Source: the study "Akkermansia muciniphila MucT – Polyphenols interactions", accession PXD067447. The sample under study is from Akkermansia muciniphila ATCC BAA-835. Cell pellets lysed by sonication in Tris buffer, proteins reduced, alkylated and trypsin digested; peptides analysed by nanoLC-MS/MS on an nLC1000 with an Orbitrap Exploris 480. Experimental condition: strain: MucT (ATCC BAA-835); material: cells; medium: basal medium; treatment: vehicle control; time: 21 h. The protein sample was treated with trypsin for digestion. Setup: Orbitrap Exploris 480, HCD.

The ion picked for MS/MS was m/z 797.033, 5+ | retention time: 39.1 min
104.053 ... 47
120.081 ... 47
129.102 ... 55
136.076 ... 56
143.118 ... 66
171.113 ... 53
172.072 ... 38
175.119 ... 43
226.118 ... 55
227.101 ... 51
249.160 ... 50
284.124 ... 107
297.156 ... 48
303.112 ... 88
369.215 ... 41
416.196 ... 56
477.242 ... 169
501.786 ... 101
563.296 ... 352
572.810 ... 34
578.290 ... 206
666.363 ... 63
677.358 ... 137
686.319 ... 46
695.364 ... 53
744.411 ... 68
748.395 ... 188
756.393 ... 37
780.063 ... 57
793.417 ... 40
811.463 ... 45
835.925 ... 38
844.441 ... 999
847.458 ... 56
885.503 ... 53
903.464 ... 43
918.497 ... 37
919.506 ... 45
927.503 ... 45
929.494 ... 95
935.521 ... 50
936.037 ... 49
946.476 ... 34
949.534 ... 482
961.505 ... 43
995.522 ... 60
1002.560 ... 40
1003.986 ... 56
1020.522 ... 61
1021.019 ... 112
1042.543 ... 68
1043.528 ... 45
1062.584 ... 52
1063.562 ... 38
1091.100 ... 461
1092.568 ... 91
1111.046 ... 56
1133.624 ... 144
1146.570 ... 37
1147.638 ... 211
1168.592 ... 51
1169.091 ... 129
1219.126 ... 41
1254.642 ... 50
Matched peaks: 175.119 y1, 1002.560 y7, 501.786 y7++, 666.363 y10++, 744.411 y12++, 844.441 y14++, 563.296 y14+++, 929.494 y16++, 1042.543 y18++, 695.364 y18+++, 885.503 b16++, 949.534 b17++, 1062.584 b19++, 1091.100 b20++, 1147.638 b21++, 835.925 y14-NH3++, 249.160 a2, 143.118 GL-CO internal, 171.113 GL internal, 226.118 QP internal, 227.101 PE internal, 284.124 PEG internal, 136.076 Y immonium
Putative IDs:
1. IYGLATLRQLRDQLAGQPEGIPCGVITDKPRYPWR	90%
Intensity explained: 57%
Residues the ladder does not order: I1-G16, P18-E19, P22-C23, G24-V25, I26-D28, K29-W34
Another precursor seems to contribute: NGMLVAQDFFRKNGLEFAPQAVAVTGTGSR (4+), giving 172.072 b2, 303.112 b3, 416.196 b4, 477.242 y5, 578.290 y6, 677.358 y7, 748.395 y8, 918.497 y10